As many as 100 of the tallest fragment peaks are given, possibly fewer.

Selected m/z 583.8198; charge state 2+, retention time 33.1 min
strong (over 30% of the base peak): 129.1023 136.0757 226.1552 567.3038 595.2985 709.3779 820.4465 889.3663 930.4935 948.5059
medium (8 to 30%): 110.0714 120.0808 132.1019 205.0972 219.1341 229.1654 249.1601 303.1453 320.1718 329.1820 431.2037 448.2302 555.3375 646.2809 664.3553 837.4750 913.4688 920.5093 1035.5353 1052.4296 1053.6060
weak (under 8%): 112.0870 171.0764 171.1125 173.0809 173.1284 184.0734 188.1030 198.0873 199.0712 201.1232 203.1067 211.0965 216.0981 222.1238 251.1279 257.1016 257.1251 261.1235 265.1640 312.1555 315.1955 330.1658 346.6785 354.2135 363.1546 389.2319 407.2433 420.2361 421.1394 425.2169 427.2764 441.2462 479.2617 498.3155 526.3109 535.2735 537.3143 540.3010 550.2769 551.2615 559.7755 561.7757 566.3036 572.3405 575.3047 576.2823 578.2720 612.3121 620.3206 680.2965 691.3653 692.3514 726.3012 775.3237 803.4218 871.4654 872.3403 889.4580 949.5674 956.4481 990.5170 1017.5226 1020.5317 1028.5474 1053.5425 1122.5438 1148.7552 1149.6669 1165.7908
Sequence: YRQFPKQSL
Conf.: almost certain
Alternatives: none in contention
Modified residues: none
Elemental formula: C54H83N15O14
Calculated monoisotopic mass: 1165.6244 Da
Backbone bonds with an ion: 7 of 8
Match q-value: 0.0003
Protein match: T cell receptor beta variable 20-1 (TRBV20-1, A0A075B6N2)
Observed mass: 1165.625 Da
Residues the ladder does not order: Y1-R2
Labelled peaks: 595.30 = b(4), 820.45 = b(6), 567.30 = a(4), 136.08 = immonium Y, 948.51 = b(7), 930.49 = b(7)-H2O, 226.16 = PK internal, 448.23 = b(3), 120.08 = immonium F, 303.15 = b(2)-NH3, 132.10 = y(1), 320.17 = b(2), 1035.54 = b(8), 329.18 = y(3)-H2O, 219.13 = y(2), 431.20 = b(3)-NH3, 664.36 = a(5), 920.51 = a(7), 578.27 = b(4)-NH3, 572.34 = y(5), 216.10 = QS internal, 198.09 = QS-H2O internal, 692.35 = b(5), 354.21 = PKQ internal, 1017.52 = b(8)-H2O, 420.24 = a(3), 201.12 = y(2)-H2O, 346.68 = b(5) 2+, 112.09 = immonium R-NH3, 575.30 = precursor-NH3 2+, 330.17 = y(3)-NH3, 188.10 = QS-CO internal, 441.25 = PKQS internal, 803.42 = b(6)-NH3

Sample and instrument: The origin of the sample is Homo sapiens. Experimental condition: material: lung tumor tissue; clinical group: non-small cell lung carcinoma; extract: MHC class I immunoprecipitation (W6/32), eluted peptides. No protease digestion was performed before the peptides were measured. Mass spectrometer used: orbitrap.